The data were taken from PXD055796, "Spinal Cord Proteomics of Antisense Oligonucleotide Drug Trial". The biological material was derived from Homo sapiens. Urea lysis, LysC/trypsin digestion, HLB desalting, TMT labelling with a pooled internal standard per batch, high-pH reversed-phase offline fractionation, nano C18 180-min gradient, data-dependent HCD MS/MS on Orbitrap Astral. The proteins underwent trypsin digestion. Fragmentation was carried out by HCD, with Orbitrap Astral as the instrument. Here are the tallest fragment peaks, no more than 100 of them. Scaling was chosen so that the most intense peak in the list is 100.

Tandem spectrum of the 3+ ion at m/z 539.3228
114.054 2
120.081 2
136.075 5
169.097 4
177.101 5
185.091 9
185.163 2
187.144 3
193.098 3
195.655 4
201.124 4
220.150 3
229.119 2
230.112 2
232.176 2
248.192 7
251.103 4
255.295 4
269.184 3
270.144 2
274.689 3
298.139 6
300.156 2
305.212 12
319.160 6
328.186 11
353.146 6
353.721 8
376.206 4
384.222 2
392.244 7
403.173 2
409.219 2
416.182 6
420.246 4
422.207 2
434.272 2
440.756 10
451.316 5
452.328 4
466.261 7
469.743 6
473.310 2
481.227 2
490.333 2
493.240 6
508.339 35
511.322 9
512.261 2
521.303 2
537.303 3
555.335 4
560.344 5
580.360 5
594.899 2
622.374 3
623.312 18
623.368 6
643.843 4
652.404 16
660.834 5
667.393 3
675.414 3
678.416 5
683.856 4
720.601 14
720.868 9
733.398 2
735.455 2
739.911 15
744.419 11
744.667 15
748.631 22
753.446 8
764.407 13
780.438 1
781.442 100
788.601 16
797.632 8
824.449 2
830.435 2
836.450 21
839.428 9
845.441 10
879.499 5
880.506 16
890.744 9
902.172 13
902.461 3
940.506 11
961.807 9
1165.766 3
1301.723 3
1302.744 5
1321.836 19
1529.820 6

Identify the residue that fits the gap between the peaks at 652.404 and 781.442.
Observed difference: 129.038. Matching residue: glutamate (E). Residue mass: 129.043.

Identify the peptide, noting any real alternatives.
[+304.2071]-SFLEVLDGK[+304.2071], probability 99%

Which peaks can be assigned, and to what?
781.442 b4, 508.339 y2, 652.404 b3, 880.506 b5, 305.212 intact tag, 328.186 int VLD, 511.322 a2, 753.446 a4, 392.244 b1, 623.368 y3, 451.316 y1, 521.303 b2-18, 120.081 imm. F